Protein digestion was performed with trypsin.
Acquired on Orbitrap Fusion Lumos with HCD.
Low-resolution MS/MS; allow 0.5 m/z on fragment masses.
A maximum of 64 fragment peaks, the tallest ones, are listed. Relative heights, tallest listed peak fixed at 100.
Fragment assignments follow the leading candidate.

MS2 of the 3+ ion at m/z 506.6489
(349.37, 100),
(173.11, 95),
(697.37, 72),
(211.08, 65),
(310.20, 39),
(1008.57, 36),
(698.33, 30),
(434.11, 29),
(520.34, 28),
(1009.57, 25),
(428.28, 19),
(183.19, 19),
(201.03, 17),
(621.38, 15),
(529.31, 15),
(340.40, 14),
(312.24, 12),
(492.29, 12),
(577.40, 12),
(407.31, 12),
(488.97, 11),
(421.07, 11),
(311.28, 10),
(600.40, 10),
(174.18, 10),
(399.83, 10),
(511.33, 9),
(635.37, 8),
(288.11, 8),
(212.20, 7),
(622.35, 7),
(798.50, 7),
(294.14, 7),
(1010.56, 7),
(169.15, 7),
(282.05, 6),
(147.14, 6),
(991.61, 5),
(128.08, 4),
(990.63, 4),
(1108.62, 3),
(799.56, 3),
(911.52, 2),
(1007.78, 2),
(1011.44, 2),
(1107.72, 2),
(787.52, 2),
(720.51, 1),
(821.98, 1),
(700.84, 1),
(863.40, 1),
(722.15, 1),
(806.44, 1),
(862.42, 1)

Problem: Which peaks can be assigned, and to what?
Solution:
m/z 147.14: y1
m/z 173.11: a2
m/z 201.03: b2
m/z 340.40: y7-H2O++
m/z 349.37: y7++
m/z 399.83: y8++
m/z 428.28: y4
m/z 492.29: b5-H2O
m/z 511.33: y5-H2O
m/z 529.31: y5
m/z 600.40: y6
m/z 697.37: y7
m/z 698.33: y7 13C
m/z 720.51: b7
m/z 798.50: y8
m/z 799.56: y8 13C
m/z 911.52: y9
m/z 990.63: y10-H2O
m/z 991.61: y10-NH3
m/z 1008.57: y10
m/z 1009.57: y10 13C
m/z 1107.72: y11

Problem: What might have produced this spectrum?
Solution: SIPLVPLTPATPIAK (99%)

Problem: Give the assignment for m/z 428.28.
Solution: That peak, m/z 428.28, is y4: the last 4 residues (PIAK), charge 1+.

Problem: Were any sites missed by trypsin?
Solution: Missed sites: 0.

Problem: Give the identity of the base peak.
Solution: m/z 349.37 is due to y7++, that is, the last 7 residues (PATPIAK), charge 2+.

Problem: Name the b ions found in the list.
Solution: b2 and b7.